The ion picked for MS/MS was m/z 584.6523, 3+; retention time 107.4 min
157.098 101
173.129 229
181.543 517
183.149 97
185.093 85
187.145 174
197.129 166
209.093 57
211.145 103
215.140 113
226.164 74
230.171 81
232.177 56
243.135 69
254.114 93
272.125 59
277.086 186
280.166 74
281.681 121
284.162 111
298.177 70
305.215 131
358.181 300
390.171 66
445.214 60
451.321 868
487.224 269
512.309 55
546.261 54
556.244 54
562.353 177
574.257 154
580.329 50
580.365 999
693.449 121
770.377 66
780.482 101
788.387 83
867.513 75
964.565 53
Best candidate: ITSPLM[Oxidation]EPSSIEK[TMTpro]
Certainty: very high, 99%
Theoretical neutral mass: 1750.9347 Da | Matched intensity: 80% | Bonds covered: 8 of 12 | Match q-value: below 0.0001 | Protein's organism: Mus musculus | Measured neutral mass: 1750.935 Da | Order taken from the database: I1-T2, S3-L5, M6-E7
Fragment matches: int(SP-CO) (157.10), int(PL-CO) (183.15), int(SP) (185.09), a2 (187.15), b2-H2O (197.13), int(PL) (211.15), b2 (215.14), y1++ (226.16), int(IE) (243.14), int(PSS-H2O) (254.11), int(PSS) (272.13), int(M[Oxidation]E) (277.09), int(SPL-H2O) (280.17), y2-H2O++ (281.68), b3-H2O (284.16), int(SPL) (298.18), intact tag (305.22), int(PLM[Oxidation]) (358.18), int(LM[Oxidation]E) (390.17), int(SPLM[Oxidation]) (445.21), y1 (451.32), int(PLM[Oxidation]E) (487.22), b5 (512.31), y2-H2O (562.35), y2 (580.37), y3 (693.45), b7-H2O (770.38), y4 (780.48), b7 (788.39), y5 (867.51), y6 (964.57)

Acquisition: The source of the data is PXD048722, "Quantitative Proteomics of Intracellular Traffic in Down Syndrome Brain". The biological material was derived from Mus musculus. Sample details: strain: Ts65Dn x B6C3F1 offspring; material: cerebral cortex synaptic fraction; extract: Triton-insoluble synaptic fraction. The digest was prepared with trypsin. The instrument in this experiment was Orbitrap Fusion.